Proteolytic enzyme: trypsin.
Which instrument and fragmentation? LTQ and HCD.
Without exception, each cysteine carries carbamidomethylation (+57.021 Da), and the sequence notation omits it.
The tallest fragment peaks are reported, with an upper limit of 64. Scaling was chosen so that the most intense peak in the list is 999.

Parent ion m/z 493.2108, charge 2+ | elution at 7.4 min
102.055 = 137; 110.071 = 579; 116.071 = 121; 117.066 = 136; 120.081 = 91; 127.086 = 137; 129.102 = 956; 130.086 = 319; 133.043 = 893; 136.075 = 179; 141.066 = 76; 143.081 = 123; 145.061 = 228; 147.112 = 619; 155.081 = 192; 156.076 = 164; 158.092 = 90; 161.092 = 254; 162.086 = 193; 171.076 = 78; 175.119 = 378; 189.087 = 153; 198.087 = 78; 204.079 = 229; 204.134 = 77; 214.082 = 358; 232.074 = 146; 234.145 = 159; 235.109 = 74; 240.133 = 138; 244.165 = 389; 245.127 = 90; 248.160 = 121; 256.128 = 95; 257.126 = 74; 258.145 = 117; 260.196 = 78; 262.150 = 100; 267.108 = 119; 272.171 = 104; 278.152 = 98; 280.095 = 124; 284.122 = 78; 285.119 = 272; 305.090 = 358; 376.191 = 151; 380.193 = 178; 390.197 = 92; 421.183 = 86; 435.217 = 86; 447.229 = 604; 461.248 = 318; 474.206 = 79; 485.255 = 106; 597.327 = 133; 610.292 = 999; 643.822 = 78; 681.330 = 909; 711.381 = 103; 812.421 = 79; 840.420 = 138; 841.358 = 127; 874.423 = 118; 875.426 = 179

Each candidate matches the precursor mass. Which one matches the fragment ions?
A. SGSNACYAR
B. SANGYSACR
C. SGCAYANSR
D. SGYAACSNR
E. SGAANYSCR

Option C, SGCAYANSR.

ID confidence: confident
Peak assignments:
117.066,a2
133.043,immonium C(cam)
136.075,immonium Y
145.061,b2
158.092,y1-NH3
175.119,y1
262.150,y2
305.090,b3
376.191,y3
421.183,y7(2+)
447.229,y4
610.292,y5
681.330,y6
841.358,y7